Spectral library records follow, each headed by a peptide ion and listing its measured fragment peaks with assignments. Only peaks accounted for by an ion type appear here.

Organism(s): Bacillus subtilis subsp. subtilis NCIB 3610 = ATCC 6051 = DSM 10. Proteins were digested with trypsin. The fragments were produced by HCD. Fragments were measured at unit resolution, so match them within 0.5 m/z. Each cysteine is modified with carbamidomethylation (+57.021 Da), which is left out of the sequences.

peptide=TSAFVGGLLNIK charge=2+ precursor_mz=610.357
242.18=52 y2-H2O or b3-H2O; 260.17=41 y2; 374.10=21 y3;
379.21=21 a4; 389.11=10 b4-H2O; 407.18=22 b4;
469.24=9 y4-H2O; 487.26=12 y4; 582.23=68 y5-H2O;
592.22=18 a7; 657.30=17 y6; 714.41=100 y7;
715.44=25 y7 isotope; 813.30=48 y8; 814.36=21 y8 isotope;
960.50=28 y9 or b10; 1031.54=17 y10
Confidence: 99%

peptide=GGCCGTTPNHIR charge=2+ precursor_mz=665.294
247.10=10 a3; 275.17=37 b3; 288.10=20 y2;
425.29=17 y3; 528.54=12 y9++; 608.33=9 y10++;
619.22=11 y5-NH3; 636.28=100 y5; 637.29=20 y5 isotope;
656.18=10 precursor-H2O++; 676.15=8 b7-H2O; 737.34=35 y6;
738.36=7 y6 isotope; 838.33=19 y7; 839.37=6 y7 isotope;
878.44=11 y8-NH3; 895.42=64 y8; 896.35=16 y8 isotope;
1038.40=5 y9-NH3; 1055.42=29 y9; 1056.50=11 y9 isotope
Confidence: 99%

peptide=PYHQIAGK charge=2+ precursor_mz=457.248
204.10=30 y2; 233.18=100 a2; 261.17=21 b2;
275.22=33 y3; 327.25=65 y6++; 388.17=21 y4;
398.19=28 b3; 408.86=40 y7++; 448.53=25 precursor-H2O++;
499.20=18 y5-NH3; 516.20=28 y5; 526.18=24 b4;
653.27=99 y6; 654.28=28 y6 isotope; 816.34=36 y7;
817.38=16 y7 isotope
Confidence: 99%